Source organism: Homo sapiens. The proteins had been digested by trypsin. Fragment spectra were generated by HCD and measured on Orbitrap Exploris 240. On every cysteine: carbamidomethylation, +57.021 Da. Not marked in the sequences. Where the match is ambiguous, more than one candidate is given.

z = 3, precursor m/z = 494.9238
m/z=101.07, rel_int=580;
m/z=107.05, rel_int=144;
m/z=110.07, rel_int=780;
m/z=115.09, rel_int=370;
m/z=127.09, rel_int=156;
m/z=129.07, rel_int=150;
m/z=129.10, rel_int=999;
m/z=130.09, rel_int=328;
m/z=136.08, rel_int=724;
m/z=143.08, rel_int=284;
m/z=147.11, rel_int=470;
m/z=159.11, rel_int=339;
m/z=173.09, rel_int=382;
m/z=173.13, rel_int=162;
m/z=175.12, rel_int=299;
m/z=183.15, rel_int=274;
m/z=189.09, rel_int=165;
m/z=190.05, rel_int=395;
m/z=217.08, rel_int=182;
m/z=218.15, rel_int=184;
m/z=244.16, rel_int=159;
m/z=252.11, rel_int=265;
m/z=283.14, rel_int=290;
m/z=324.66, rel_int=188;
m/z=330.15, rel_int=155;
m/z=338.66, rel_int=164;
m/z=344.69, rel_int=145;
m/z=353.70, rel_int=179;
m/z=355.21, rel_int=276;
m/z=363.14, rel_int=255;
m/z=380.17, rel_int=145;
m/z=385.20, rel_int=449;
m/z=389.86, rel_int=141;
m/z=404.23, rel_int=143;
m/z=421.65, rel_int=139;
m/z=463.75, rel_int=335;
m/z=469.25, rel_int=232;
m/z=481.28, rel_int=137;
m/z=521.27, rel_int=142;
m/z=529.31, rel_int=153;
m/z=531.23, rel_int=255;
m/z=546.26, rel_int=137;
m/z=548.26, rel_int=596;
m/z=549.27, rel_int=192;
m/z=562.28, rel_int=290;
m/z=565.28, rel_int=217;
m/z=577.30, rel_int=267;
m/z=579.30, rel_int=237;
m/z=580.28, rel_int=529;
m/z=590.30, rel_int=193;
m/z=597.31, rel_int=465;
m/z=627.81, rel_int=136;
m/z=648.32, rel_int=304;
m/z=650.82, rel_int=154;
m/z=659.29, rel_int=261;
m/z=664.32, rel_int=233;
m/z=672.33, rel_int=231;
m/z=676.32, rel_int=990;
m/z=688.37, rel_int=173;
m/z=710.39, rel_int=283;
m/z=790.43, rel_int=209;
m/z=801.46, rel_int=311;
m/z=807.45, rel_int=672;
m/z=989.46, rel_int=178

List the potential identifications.
NNRYQPLQNHAK
How sure: 0.99

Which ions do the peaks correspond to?
imm Q 101.07
imm H 110.07
y1-H2O 129.10
y1-NH3 130.09
imm Y 136.08
y1 147.11
y2 218.15
int NH 252.11
b5-NH3 2+ 330.15
b5 2+ 338.66
y3 355.21
int QNH 380.17
b3 385.20
y7 2+ 404.23
y4 469.25
b4-NH3 531.23
b4 548.26
y5-NH3 580.28
int PLQNH 590.30
y5 597.31
a5 648.32
b5-NH3 659.29
b5 676.32
y6 710.39
y7-NH3 790.43
y7 807.45

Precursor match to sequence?
The calculated value is m/z 494.9235, and the resulting error is +0.5 ppm.

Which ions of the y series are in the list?
y1, y2, y3, y4, y5, y6 and y7.

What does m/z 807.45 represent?
At m/z 807.45 the ion is y7, which denotes the last 7 residues (PLQNHAK), charge 1+.

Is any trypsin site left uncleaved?
1: after R3.